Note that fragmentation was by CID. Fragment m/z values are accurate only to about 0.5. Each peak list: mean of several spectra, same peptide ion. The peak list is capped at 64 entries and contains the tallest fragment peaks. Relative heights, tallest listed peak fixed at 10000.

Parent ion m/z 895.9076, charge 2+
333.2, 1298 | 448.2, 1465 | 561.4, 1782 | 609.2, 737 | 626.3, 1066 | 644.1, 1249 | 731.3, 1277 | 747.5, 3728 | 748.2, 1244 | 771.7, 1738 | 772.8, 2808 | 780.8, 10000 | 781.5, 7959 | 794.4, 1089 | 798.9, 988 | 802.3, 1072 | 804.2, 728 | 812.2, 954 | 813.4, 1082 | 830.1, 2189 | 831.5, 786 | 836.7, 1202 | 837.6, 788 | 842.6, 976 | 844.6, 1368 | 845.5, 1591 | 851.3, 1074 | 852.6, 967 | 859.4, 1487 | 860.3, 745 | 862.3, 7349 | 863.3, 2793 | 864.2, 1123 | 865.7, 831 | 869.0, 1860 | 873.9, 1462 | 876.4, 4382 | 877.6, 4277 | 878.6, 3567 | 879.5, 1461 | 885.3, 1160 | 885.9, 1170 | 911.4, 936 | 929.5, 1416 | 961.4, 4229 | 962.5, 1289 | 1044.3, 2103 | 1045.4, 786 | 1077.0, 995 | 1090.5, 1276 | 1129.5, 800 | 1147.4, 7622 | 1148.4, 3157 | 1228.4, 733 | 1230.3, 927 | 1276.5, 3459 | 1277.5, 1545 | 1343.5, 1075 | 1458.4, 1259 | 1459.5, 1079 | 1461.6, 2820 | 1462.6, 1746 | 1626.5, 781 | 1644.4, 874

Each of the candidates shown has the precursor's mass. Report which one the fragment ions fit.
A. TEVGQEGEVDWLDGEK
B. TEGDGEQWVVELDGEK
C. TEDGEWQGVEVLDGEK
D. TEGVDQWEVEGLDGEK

A, that is, TEVGQEGEVDWLDGEK. The number of matched b and y ions is 21 for A, 9 for B, 9 for C and 11 for D.

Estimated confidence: 99%
Assigned peaks: 333.2 [y3+], 448.2 [y4+], 561.4 [y5+], 626.3 [b6-H2O+], 644.1 [b6+], 731.3 [y13++], 747.5 [y6+], 780.8 [y14++], 802.3 [a8+], 812.2 [b8-H2O+], 813.4 [b8-NH3+], 830.1 [b8+], 845.5 [y15++], 862.3 [y7+], 863.3 [y7+ iso1], 911.4 [b9-H2O+], 929.5 [b9+], 961.4 [y8+], 962.5 [y8+ iso1], 1044.3 [b10+], 1045.4 [b10+ iso1], 1090.5 [y9+], 1129.5 [y10-H2O+], 1147.4 [y10+], 1148.4 [y10+ iso1], 1230.3 [b11+], 1276.5 [y11+], 1277.5 [y11+ iso1], 1343.5 [b12+], 1458.4 [b13+], 1459.5 [b13+ iso1], 1461.6 [y13+], 1462.6 [y13+ iso1], 1626.5 [b15-H2O+]